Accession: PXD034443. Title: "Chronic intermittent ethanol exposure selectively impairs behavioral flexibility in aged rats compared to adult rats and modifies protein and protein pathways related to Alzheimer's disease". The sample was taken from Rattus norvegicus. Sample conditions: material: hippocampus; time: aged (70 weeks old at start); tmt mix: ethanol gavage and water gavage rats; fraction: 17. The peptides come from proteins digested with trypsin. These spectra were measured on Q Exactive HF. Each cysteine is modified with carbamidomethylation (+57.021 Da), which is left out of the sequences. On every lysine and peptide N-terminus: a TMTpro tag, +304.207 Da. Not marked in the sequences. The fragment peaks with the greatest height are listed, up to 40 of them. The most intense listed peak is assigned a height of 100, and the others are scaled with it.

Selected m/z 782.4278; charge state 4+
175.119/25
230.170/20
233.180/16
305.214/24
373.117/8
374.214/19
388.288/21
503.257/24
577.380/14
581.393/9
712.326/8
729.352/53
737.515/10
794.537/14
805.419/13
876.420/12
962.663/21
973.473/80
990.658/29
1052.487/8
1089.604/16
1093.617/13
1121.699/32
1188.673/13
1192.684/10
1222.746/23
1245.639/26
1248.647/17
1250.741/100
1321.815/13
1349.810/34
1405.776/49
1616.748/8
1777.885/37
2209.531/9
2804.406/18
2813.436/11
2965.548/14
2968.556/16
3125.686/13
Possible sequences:
#1 KGPVMEVPCDKPFPEEQAR (confidence 0.99)
Modified residues: only the fixed ones
Elemental formula: C120[13C]21H227N29[15N]6O39S2
Calculated mass: 3125.6823 Da
Precursor mass error: -0.1 ppm
Explained intensity: 70%
Bond coverage: 13 of 18
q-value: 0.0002
Taxon: Rattus norvegicus
Observed mass: 3125.682 Da
Order not shown by the fragments: P3-V4, P8-D10, P14-E15, Q17-A18
Interpreted peaks: {"175.119": "y1", "305.214": "cleaved tag", "373.117": "int(PCD)", "374.214": "y3", "503.257": "y4", "712.326": "y6-NH3", "729.352": "y6", "737.515": "b1", "794.537": "b2", "805.419": "int(PCDK)", "876.420": "y7", "962.663": "a4", "973.473": "y8", "990.658": "b4", "1121.699": "b5", "1222.746": "a6", "1250.741": "b6", "1321.815": "a7", "1349.810": "b7", "1405.776": "y9", "1777.885": "y12"}